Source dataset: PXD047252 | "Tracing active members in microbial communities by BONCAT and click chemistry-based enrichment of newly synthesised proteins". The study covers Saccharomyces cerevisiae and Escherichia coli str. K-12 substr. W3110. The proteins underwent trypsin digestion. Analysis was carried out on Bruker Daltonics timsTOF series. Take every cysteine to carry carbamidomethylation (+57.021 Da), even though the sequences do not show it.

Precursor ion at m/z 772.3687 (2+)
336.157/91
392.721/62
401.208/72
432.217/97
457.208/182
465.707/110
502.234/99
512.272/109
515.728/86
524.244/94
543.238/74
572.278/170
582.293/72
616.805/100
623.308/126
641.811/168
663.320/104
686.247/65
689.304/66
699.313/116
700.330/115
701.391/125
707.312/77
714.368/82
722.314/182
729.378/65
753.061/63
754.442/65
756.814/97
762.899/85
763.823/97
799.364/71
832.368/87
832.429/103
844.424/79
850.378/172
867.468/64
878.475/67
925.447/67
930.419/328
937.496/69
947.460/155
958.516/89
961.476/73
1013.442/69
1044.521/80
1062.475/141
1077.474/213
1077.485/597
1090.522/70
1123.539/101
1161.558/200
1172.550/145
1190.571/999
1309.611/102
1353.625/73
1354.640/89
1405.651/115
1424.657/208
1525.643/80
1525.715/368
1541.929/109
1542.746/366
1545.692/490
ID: KDPPFDTEFIYAT
P(correct): 0.99
Close rivals: none
Mods: none | Molecular formula: C73H102N14O23 | Matched intensity: 32% | Species: Escherichia coli | Precursor neutral mass: 1542.723 Da | Termini: one end was not made by the enzyme | Residues the ladder does not order: K1-D6, T7-E8
Labelled peaks:
* 336.157 = y_3-H2O
* 457.208 = b_8-NH3++
* 465.707 = b_8++
* 700.330 = b_6
* 844.424 = y_7
* 930.419 = b_8
* 1077.485 = b_9
* 1172.550 = b_10-H2O
* 1190.571 = b_10
* 1353.625 = b_11
* 1424.657 = b_12